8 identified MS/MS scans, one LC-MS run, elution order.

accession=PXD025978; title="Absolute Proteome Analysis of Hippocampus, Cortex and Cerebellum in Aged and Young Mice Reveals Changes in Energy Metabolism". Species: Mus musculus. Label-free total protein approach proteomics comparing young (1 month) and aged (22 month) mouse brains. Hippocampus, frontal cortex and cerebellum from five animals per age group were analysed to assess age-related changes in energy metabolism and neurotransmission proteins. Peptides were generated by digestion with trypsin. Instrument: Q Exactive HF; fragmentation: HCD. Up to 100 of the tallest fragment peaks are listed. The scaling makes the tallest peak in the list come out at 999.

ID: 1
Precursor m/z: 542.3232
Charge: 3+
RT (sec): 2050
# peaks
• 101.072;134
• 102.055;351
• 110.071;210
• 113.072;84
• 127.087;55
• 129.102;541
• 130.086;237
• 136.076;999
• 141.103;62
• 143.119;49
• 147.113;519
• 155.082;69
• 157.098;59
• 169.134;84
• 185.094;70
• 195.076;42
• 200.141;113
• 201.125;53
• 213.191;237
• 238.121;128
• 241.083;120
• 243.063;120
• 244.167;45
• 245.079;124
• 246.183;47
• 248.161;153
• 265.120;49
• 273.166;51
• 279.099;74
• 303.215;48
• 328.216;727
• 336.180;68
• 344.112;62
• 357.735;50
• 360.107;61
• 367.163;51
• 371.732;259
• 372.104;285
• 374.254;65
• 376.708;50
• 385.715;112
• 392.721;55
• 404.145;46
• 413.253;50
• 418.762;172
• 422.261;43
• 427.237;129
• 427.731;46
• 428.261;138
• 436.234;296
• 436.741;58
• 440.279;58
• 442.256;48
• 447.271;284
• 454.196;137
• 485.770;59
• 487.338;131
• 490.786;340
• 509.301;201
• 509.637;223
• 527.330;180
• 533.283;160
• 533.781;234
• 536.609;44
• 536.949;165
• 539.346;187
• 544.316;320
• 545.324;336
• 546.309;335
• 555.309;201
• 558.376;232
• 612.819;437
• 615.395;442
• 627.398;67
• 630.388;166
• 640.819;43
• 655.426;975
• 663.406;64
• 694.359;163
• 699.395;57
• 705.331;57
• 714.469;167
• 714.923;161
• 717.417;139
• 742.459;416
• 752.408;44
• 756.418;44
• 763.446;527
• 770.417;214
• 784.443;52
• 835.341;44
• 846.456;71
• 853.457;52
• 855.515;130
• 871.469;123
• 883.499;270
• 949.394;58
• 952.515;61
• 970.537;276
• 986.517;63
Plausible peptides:
1. VPQRTTSISPALARK (99%)
Peaks accounted for: 655.426: y6; 328.216: y6++; 129.102: y1-H2O; 763.446: y14++; 147.113: y1; 742.459: y7; 970.537: b9; 883.499: b8; 371.732: y7++; 130.086: y1-NH3; 558.376: y5; 509.637: y14+++ isotope; 770.417: b7; 509.301: y14+++; 714.923: y13++; 101.072: immonium Q; 487.338: y4; 385.715: b7++; 169.134: a2; 374.254: y3; 952.515: b9-H2O; 485.770: b9++; 376.708: b7-H2O++; 303.215: y2; 442.256: b8++; 244.167: y4++; 752.408: b7-H2O

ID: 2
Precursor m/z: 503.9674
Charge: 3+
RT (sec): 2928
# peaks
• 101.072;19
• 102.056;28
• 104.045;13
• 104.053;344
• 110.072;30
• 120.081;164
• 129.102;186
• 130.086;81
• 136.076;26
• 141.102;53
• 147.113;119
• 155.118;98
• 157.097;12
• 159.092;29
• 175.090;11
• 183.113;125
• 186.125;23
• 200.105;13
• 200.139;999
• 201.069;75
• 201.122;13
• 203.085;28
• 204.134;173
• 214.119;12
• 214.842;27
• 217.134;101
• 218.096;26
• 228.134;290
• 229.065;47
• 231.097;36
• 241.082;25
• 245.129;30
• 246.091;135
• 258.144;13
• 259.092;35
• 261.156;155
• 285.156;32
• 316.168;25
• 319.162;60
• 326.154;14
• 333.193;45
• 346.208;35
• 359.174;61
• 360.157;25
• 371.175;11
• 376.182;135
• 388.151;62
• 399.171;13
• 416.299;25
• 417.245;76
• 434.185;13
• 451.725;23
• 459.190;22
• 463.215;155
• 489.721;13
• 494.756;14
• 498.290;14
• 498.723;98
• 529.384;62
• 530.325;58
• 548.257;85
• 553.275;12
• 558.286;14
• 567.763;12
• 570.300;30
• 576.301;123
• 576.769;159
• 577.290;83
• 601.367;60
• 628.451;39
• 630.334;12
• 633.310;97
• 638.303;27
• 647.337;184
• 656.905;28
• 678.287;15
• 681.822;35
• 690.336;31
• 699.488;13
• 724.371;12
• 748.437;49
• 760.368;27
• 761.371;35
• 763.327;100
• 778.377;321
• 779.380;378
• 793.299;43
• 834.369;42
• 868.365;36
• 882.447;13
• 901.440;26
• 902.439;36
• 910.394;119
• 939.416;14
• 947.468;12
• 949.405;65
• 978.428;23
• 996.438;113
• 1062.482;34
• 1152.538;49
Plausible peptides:
1. QGRLDPGSAVLLRK (99%)
Peaks accounted for: 200.139: y3-NH3++; 129.102: y1-H2O; 147.113: y1; 130.086: y1-NH3; 529.384: y4; 628.451: y5; 570.300: b5; 416.299: y3; 101.072: a1; 498.290: precursor-NH3+++; 699.488: y6; 882.447: b9; 724.371: b7; 553.275: b5-NH3
Probable second peptide in the scan: NIMALSDGGK [z=2] - 204.134: y2; 228.134: b2; 261.156: y3; 359.174: b3; 376.182: y4; 463.215: y5; 576.301: y6; 647.337: y7; 778.377: y8

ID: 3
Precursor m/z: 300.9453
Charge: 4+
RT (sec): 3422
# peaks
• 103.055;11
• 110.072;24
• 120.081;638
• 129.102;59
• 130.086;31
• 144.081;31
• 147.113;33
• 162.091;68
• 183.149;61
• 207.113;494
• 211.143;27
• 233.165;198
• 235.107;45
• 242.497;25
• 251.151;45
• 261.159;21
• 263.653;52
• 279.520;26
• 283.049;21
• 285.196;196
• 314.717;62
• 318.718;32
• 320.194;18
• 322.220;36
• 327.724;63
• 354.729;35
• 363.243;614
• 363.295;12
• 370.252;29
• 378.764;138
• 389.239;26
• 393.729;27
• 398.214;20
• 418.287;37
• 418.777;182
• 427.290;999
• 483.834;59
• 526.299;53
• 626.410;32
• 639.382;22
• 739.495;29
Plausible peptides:
1. SFLPLLRRAK (99%)
Peaks accounted for: 427.290: y7++; 120.081: immonium F; 207.113: a2; 233.165: internal FL-CO; 285.196: y7+++; 418.777: y7-NH3++; 378.764: y6++; 183.149: internal LP-CO; 129.102: y1-H2O; 483.834: y8++; 235.107: b2; 322.220: y5++; 147.113: y1; 626.410: y5-NH3; 130.086: y1-NH3; 370.252: y6-NH3++; 739.495: y6-NH3; 211.143: internal LP; 261.159: internal FL; 320.194: a3

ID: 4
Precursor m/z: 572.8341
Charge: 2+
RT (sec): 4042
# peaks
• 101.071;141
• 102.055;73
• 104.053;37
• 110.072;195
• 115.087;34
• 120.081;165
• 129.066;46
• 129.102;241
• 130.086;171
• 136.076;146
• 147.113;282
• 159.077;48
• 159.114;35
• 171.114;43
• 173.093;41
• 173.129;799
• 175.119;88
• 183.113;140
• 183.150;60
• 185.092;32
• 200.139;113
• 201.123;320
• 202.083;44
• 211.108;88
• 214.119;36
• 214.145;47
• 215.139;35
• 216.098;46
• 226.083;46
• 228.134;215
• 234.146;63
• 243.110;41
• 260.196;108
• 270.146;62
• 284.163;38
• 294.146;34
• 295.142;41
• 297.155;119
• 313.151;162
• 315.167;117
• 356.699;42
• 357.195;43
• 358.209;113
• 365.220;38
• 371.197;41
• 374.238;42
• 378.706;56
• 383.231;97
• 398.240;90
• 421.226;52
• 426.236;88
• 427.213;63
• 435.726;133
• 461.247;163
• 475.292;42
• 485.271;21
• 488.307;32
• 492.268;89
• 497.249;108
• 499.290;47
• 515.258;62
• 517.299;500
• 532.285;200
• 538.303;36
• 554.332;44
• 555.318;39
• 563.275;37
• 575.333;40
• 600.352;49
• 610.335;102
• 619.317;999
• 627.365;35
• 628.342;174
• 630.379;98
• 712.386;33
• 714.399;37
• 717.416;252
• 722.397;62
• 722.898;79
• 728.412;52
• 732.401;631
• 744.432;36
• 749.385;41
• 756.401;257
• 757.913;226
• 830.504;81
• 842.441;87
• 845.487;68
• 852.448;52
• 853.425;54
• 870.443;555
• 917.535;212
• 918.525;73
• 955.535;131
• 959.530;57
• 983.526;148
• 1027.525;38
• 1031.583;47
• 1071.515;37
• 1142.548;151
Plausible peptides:
1. LNSLSIPSVSK (99%)
Peaks accounted for: 517.299: y5; 147.113: y1; 717.416: y7; 129.102: y1-H2O; 228.134: b2; 917.535: y9; 130.086: y1-NH3; 297.155: b3-H2O; 315.167: b3; 200.139: a2; 630.379: y6; 211.108: b2-NH3; 830.504: y8; 234.146: y2; 1031.583: y10; 499.290: y5-H2O; 284.163: internal PSV

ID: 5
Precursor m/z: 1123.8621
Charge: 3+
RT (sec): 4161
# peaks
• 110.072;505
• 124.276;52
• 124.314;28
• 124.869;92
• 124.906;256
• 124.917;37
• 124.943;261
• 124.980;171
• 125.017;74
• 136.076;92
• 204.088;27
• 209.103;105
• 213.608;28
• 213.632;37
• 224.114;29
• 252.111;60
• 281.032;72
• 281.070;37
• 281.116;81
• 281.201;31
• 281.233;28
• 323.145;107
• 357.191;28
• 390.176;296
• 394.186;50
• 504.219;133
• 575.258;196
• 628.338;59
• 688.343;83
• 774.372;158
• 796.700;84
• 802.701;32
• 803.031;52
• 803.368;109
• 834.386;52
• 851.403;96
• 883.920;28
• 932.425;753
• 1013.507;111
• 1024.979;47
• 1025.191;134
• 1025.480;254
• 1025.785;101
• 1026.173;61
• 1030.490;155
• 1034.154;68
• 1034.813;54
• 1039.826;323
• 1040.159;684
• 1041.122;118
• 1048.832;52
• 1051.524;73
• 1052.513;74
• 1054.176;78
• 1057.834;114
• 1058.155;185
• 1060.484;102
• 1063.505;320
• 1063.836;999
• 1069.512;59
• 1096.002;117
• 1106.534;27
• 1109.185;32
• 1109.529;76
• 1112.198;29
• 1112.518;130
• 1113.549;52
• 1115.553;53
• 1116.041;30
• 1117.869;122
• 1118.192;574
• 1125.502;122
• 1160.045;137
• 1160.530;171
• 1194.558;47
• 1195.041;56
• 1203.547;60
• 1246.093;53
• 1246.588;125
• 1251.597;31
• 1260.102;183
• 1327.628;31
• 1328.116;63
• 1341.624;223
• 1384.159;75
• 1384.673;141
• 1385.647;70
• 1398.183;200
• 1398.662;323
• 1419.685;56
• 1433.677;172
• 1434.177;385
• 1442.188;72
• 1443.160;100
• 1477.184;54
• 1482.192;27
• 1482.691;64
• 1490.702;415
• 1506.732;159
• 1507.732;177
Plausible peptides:
1. RAEMNGLAAQGRYEGSGDGGAAAQSLYIANHAY (90%)
Peaks accounted for: 932.425: b18++; 1118.192: precursor-NH3+++; 110.072: immonium H; 1490.702: b30++; 1434.177: b29++ isotope; 390.176: y3; 1025.480: b10-NH3; 1341.624: b27++; 1398.183: b28++; 575.258: y5; 1260.102: b26++; 1507.732: y15 isotope; 1433.677: b29++; 1506.732: y15; 774.372: b14++; 1384.673: y28++; 1160.045: b24++; 504.219: y4; 1117.869: precursor-H2O+++; 1096.002: b23++; 323.145: internal ANH; 209.103: internal HA; 1060.484: b22++; 851.403: y7; 136.076: immonium Y; 688.343: y6; 1051.524: y9; 1482.691: b30-NH3++ isotope; 252.111: internal NH; 1203.547: b25++; 1195.041: b25-NH3++; 834.386: y7-NH3; 394.186: internal ANHA; 1024.979: b21++; 1194.558: b25-H2O++; 1251.597: b26-NH3++; 224.114: internal NH-CO; 357.191: b3; 1482.192: b30-NH3++

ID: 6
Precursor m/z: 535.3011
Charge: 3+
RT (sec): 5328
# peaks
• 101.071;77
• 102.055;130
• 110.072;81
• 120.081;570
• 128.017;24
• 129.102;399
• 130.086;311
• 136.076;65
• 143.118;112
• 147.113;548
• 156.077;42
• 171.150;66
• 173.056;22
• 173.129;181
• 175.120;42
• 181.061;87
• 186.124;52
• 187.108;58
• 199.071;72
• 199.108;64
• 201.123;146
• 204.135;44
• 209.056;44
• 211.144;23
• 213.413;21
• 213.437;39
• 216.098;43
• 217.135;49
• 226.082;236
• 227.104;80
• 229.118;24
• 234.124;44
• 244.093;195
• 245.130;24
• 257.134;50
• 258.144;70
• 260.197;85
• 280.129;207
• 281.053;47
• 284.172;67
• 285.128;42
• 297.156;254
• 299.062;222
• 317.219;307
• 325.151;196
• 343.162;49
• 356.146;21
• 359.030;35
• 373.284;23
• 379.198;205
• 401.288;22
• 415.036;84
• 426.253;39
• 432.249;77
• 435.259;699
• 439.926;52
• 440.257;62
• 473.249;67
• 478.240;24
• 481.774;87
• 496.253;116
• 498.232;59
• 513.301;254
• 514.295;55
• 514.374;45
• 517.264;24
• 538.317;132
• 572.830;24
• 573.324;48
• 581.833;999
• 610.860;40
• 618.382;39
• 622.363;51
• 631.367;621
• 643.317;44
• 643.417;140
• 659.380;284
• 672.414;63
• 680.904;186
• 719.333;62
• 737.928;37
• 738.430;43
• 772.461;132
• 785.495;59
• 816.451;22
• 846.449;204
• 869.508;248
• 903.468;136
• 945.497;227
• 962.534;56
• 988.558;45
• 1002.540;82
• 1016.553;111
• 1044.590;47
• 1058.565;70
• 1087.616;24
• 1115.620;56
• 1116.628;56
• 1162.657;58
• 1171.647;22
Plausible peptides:
1. ENVVSLFRQVDGLK (99%)
Peaks accounted for: 581.833: y10++; 631.367: y11++; 120.081: immonium F; 147.113: y1; 129.102: y1-H2O; 130.086: y1-NH3; 317.219: y3; 659.380: y6; 513.301: y5-H2O; 226.082: b2-H2O; 325.151: b3-H2O; 244.093: b2; 680.904: y12++; 173.129: internal SL-CO; 201.123: internal SL; 538.317: y9++; 102.055: a1; 481.774: y8++; 260.197: y2; 101.071: immonium Q; 432.249: y4; 1162.657: y10; 187.108: internal VS; 962.534: y8; 622.363: y11-H2O++; 343.162: b3; 573.324: y10-NH3++; 216.098: a2; 738.430: y13++ isotope; 737.928: y13++; 572.830: y10-H2O++; 173.056: internal DG

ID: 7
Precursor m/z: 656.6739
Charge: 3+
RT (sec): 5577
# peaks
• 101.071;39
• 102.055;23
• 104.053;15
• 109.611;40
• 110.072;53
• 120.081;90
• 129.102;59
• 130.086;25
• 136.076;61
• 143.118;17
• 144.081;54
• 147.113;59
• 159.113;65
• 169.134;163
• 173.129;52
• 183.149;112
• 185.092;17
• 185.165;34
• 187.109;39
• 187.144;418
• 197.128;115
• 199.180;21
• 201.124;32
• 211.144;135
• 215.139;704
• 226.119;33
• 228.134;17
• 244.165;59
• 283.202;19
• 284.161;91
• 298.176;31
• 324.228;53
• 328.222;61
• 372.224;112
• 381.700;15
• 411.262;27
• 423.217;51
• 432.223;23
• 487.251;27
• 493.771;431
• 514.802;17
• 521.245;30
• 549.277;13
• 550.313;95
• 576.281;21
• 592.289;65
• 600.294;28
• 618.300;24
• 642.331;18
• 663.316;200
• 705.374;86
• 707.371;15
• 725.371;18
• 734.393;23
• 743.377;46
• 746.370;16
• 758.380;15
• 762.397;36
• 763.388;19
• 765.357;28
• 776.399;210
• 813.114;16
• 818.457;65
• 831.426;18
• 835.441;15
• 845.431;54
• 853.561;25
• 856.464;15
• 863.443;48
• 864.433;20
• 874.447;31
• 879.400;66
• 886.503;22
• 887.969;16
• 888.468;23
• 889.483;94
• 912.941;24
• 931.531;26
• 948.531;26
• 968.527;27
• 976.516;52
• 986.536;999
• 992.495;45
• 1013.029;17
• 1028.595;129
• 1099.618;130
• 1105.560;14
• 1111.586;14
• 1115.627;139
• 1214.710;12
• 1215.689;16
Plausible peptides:
1. SRAAYNVTLLNFMDPQK (98%)
Peaks accounted for: 663.316: b6; 372.224: y3; 120.081: immonium F; 879.400: y7; 136.076: immonium Y; 147.113: y1; 129.102: y1-H2O; 845.431: b8-H2O; 976.516: b9; 423.217: b8-H2O++; 863.443: b8; 992.495: y8; 101.071: immonium Q; 762.397: b7; 765.357: y6; 487.251: y4; 948.531: a9; 130.086: y1-NH3; 618.300: y5; 432.223: b8++; 734.393: a7; 381.700: b7++; 835.441: a8; 104.053: immonium M; 1105.560: y9; 549.277: b5
Probable second peptide in the scan: TIIPLISQCTPK [z=2] - 215.139: b2; 244.165: y2; 328.222: b3; 576.281: y5; 776.399: y7; 889.483: y8; 986.536: y9; 1099.618: y10

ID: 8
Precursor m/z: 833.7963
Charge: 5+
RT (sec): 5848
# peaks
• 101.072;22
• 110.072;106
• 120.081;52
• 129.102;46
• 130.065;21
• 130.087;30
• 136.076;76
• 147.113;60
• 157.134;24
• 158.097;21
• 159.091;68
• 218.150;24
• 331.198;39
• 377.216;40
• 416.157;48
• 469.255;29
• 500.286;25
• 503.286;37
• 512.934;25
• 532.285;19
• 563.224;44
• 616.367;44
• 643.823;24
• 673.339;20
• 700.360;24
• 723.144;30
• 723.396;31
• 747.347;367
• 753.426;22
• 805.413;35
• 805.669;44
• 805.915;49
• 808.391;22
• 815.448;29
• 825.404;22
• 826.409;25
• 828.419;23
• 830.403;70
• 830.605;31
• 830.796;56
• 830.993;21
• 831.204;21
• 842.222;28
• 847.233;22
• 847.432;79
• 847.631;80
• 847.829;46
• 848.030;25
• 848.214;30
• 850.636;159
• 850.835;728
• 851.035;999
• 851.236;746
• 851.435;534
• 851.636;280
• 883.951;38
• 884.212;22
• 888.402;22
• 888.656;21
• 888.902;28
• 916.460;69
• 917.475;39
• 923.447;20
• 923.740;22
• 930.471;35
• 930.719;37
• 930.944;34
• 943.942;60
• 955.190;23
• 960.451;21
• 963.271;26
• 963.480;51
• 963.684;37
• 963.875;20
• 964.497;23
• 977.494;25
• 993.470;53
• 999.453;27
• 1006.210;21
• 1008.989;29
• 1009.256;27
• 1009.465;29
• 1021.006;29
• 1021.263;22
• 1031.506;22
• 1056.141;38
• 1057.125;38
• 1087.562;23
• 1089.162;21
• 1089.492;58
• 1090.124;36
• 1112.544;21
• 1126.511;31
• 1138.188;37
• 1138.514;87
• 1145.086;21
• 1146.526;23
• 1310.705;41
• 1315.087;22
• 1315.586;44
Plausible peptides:
1. EGVRTYGFRSPQETYDVYCYVDHLDGDVFHITAPSK (90%)
Peaks accounted for: 110.072: immonium H; 1138.514: b29+++ isotope; 136.076: immonium Y; 830.403: precursor-NH3^5; 147.113: y1; 943.942: b16++; 1089.492: b28+++ isotope; 993.470: b17++; 120.081: immonium F; 129.102: y1-H2O; 1315.586: b22++ isotope; 616.367: y6; 377.216: y7++; 331.198: y3; 1056.141: b27+++; 503.286: y5; 1138.188: b29+++; 830.605: precursor-NH3^5 isotope; 1126.511: b19++; 130.087: y1-NH3; 1008.989: y18++; 500.286: y9++; 826.409: y15++; 512.934: y14+++; 643.823: y12++; 700.360: y13++; 753.426: y7; 101.072: immonium Q; 1315.087: b22++; 960.451: b24+++; 1089.162: b28+++